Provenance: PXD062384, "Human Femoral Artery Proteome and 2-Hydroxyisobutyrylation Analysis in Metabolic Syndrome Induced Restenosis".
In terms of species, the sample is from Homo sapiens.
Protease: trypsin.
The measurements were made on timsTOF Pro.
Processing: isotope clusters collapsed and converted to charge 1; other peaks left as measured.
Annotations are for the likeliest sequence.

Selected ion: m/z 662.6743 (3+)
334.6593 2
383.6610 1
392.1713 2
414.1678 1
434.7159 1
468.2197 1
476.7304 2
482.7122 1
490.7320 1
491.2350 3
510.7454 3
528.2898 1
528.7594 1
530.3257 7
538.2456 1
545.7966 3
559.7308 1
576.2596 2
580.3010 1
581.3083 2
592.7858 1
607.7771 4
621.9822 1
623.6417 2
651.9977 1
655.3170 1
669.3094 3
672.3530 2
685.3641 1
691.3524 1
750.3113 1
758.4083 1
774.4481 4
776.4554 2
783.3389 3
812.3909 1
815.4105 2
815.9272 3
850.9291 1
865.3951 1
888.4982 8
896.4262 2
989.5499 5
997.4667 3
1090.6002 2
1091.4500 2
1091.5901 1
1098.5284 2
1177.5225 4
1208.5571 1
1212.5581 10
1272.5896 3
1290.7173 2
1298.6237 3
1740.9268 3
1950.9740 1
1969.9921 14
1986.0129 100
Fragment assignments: 530.3257 -> y(4), 774.4481 -> y(6) +IM, 888.4982 -> y(7) +N, 989.5499 -> y(8) +T, 1090.6002 -> y(9) +T, 545.7966 -> y(9)^2, 1290.7173 -> y(11) +SL, 815.4105 -> y(14)^2 +DSH, 783.3389 -> b(7), 392.1713 -> b(7)^2, 896.4262 -> b(8) +L, 997.4667 -> b(9) +T, 1098.5284 -> b(10) +T, 1212.5581 -> b(11) +N, 1740.9268 -> y(15)-17, 383.6610 -> b(7)-17^2, 490.7320 -> b(9)-17^2, 1986.0129 -> parent, 468.2197 -> KDSH internal
Call: NNKDSHSLTTNIMEILR
Reliability: confident, 99%
Modifications: none | Matched intensity: 67% | Protein: Fibrinogen alpha chain (FGA, P02671) | Position in protein: 98-114 | Protein's organism: Homo sapiens | Observed mass: 1985.001 Da